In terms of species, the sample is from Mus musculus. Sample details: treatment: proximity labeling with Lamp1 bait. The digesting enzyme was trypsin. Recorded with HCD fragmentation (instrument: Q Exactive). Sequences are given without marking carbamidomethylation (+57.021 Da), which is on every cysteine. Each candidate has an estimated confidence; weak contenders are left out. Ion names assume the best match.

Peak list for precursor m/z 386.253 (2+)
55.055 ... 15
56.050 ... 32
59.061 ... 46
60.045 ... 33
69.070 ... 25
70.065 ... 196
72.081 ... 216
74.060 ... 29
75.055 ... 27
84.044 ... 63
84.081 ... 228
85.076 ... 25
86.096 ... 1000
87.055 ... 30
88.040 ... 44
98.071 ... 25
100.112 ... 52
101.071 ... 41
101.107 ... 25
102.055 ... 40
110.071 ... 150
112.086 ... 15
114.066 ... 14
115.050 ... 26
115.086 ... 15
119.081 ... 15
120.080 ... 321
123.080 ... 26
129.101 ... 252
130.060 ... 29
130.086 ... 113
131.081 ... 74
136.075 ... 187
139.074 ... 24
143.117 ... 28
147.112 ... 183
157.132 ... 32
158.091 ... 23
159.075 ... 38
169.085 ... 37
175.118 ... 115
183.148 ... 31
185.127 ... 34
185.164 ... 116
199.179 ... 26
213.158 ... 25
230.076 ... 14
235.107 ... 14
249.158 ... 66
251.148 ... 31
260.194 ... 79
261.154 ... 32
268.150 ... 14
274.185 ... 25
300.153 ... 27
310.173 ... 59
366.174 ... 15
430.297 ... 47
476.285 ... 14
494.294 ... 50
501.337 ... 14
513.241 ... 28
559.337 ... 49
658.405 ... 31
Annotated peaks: 72.081 is V immonium; 84.044 is E-H2O immonium; 84.081 is K-NH3 immonium; 86.096 is L/I immonium; 101.107 is K immonium; 102.055 is E immonium; 129.101 is y1-H2O; 130.086 is y1-NH3; 147.112 is y1; 185.164 is a2; 213.158 is b2; 260.194 is y2; 300.153 is int EGI; 430.297 is y4; 494.294 is b5-H2O; 559.337 is y5; 658.405 is y6
Peptide call: IVEGILK
Confidence: leaning, 80%
Other candidates: none